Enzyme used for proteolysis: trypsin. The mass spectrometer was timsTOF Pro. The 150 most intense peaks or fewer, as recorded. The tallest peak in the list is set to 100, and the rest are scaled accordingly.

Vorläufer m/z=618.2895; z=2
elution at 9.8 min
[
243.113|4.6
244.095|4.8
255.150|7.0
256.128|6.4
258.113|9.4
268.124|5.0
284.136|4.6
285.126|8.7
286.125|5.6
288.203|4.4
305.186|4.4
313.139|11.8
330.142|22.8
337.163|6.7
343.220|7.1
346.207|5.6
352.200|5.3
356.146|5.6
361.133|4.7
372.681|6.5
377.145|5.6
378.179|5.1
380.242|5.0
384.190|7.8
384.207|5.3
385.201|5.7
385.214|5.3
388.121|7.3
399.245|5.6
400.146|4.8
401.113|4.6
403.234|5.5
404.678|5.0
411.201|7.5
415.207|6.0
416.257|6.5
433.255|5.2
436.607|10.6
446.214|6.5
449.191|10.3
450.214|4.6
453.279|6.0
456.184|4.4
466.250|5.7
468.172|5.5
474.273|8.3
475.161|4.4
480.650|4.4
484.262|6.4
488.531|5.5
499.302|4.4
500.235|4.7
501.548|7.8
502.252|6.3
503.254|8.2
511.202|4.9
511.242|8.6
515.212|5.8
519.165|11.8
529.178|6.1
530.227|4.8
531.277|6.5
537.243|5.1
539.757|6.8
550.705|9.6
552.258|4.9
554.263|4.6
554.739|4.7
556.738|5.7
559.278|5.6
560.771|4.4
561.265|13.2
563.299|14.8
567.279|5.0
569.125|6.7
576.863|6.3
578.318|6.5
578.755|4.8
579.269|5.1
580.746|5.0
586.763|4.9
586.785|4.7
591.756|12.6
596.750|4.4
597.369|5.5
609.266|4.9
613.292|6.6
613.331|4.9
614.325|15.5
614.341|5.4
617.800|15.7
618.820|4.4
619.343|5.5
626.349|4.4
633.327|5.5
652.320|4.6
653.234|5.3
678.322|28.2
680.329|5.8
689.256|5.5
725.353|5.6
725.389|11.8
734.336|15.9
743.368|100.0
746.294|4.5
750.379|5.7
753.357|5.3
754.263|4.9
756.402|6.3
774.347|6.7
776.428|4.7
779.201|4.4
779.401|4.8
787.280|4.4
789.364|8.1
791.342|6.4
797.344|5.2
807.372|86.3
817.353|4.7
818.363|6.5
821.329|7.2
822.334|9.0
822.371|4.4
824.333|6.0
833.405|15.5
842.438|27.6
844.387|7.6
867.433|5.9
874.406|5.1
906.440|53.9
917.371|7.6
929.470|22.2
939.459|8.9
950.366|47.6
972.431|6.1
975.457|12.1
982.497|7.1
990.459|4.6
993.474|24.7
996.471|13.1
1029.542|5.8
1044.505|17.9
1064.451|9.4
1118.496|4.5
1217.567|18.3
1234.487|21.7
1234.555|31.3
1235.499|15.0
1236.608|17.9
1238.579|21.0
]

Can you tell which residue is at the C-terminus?
R (arginine).

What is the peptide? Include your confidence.
GANSVEDM[Oxidation]QLR - 0.99

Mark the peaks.
y2	288.203
y3	416.257
y4	563.299
y5	678.322
y6	807.372
y7	906.440
y8	993.474
y9^2	554.263
b3	243.113
b4	330.142
y4-64	499.302
y5-64	614.325
y6-64	743.368
y6-18	789.364
y7-64	842.438
y8-64	929.470
y8-18	975.457
b5-18	411.201

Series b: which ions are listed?
b3 and b4.

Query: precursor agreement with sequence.
The mass error is +2.6 ppm, as the calculated m/z is 618.2879.

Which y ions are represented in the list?
y2, y3, y4, y5, y6, y7, y8 and y9.